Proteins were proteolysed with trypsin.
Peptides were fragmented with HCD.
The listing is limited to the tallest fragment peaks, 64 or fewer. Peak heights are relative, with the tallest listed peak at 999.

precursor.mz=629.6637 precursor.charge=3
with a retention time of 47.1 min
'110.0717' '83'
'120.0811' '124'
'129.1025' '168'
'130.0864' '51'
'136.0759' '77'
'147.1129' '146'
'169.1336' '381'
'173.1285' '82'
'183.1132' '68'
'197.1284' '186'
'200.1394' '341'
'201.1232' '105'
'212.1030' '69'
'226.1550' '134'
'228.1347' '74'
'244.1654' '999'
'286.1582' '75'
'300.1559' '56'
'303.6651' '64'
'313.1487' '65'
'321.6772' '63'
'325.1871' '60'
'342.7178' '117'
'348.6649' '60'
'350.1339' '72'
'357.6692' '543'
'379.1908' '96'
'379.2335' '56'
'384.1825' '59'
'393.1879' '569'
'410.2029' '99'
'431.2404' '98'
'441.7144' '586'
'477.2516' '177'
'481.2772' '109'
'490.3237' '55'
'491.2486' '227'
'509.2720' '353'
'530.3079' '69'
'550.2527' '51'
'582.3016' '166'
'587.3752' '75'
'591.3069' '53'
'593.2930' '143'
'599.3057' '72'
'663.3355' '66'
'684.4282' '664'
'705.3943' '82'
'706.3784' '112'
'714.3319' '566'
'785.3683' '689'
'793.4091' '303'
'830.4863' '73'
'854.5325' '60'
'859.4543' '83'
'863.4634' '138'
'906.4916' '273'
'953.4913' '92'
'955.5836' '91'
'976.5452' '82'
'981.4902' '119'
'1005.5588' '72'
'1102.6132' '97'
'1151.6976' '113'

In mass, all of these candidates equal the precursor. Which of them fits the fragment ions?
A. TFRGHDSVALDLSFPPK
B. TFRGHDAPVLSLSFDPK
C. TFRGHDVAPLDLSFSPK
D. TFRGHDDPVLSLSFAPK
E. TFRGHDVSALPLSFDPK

Candidate B: TFRGHDAPVLSLSFDPK. Tally of matched b and y ions: 6 for A, 18 for B, 10 for C, 6 for D and 9 for E.

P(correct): 99%
Fragment assignments: 147.1129 = y1; 244.1654 = y2; 593.2930 = y5; 706.3784 = y6; 793.4091 = y7; 906.4916 = y8; 1005.5588 = y9; 1102.6132 = y10; 599.3057 = b5; 300.1559 = b5++; 714.3319 = b6; 357.6692 = b6++; 785.3683 = b7; 393.1879 = b7++; 441.7144 = b8++; 981.4902 = b9; 491.2486 = b9++; 591.3069 = b11++; 129.1025 = y1-H2O; 130.0864 = y1-NH3; 226.1550 = y2-H2O; 348.6649 = b6-H2O++; 384.1825 = b7-H2O++; 582.3016 = b11-H2O++; 953.4913 = a9; 169.1336 = PV-CO internal; 173.1285 = LS-CO internal; 183.1132 = LS-H2O internal; 197.1284 = PV internal; 201.1232 = LS internal; 350.1339 = SFD internal; 110.0717 = imm. H; 120.0811 = imm. F